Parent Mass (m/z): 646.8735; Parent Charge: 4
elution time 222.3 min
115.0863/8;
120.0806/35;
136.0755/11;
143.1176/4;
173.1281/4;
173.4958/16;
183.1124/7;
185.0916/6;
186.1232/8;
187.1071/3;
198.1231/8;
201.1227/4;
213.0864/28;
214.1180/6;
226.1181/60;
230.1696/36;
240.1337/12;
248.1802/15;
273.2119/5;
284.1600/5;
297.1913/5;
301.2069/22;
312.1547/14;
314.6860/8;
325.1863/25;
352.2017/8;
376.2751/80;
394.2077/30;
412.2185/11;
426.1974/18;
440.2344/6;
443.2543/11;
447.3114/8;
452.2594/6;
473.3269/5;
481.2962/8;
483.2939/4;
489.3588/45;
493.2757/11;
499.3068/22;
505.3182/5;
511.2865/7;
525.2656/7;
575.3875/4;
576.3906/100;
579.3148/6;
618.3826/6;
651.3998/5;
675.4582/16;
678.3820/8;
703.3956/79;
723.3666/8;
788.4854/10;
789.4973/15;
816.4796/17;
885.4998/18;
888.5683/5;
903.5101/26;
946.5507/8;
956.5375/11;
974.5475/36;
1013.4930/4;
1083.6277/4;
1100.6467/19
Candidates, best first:
1) [TMT6plex]-APTFGISAPQVSVPDVNVSLK[TMT6plex] (0.99)
Formula: C112[13C]8H196N26[15N]2O34 | Calculated monoisotopic mass: 2583.4678 Da | Intensity explained: 80% | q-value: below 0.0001 | Precursor neutral mass: 2583.465 Da | Residues the ladder does not order: P2-T3, F4-G5, P9-V13, P14-D15
Fragment matches:
- y1, 376.28
- y2, 489.36
- y3, 576.39
- y4, 675.46
- y5, 789.50
- y6, 888.57
- y8, 1100.65
- b1, 301.21
- b3, 499.31
- b5, 703.40
- b6, 816.48
- b7, 903.51
- b8, 974.55
- y8-NH3, 1083.63
- b3-H2O, 481.30
- b7-H2O, 885.50
- b8-H2O, 956.54
- a1, 273.21
- a6, 788.49
- a8, 946.55
- internal IS-CO, 173.13
- internal IS-H2O, 183.11
- internal PD-CO, 185.09
- internal VN-CO, 186.12
- internal VS, 187.11
- internal PQ-CO, 198.12
- internal IS, 201.12
- internal PD, 213.09
- internal VN, 214.12
- internal PQ, 226.12
- internal SVP, 284.16
- internal VPD, 312.15
- internal PQV, 325.19
- internal PQVS, 412.22
- internal PDVN, 426.20
- internal PQVSV, 511.29
- internal PDVNV, 525.27
- imm(F), 120.08
- tag ion, 230.17

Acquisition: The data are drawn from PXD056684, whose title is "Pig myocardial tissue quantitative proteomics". Organism: Sus scrofa domesticus. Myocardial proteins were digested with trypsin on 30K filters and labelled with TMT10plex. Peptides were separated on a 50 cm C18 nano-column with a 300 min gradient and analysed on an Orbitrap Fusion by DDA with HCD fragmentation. Conditions of this sample: strain: Large White; material: myocardial tissue. Protein cleavage by trypsin. Instrument: Orbitrap Fusion (fragmentation by HCD).